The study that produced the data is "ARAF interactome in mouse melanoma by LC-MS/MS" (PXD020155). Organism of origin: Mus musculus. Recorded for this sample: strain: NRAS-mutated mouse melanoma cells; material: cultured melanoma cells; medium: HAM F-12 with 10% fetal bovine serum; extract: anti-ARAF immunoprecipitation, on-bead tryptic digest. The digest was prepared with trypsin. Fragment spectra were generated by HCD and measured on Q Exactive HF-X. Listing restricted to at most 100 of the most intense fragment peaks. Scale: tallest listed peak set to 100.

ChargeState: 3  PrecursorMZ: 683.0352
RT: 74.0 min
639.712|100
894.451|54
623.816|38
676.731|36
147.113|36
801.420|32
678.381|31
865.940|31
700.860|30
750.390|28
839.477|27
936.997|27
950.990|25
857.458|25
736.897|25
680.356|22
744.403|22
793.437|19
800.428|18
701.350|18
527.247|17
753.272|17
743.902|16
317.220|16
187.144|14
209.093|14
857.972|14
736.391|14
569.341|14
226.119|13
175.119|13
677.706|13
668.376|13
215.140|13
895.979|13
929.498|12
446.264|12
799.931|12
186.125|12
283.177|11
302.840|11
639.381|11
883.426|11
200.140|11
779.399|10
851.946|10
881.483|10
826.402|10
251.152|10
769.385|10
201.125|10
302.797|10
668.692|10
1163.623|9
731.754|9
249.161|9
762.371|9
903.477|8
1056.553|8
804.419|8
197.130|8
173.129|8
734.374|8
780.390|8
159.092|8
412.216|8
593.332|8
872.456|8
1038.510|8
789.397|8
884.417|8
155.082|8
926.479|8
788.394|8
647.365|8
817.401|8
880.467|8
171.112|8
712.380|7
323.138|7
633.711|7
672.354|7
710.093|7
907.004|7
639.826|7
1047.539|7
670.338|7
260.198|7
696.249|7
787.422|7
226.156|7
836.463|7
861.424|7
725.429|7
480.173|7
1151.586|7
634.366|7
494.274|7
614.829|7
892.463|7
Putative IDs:
1. TRSGETVRLMDLLEEGLK | 99%
Modifications: none
Monoisotopic mass: 2046.0779 Da
Error: +2.8 ppm
Matched intensity: 22%
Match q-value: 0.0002
Stretches of unproven order: T1-L9, M10-D11
Assigned peaks:
y1 147.11
y2 260.20
y3 317.22
y4 446.26
y9 1047.54
b11 2+ 623.82
b12 2+ 680.36
b13 2+ 736.90
b14 2+ 801.42
b15 2+ 865.94
b16 2+ 894.45
b17 2+ 950.99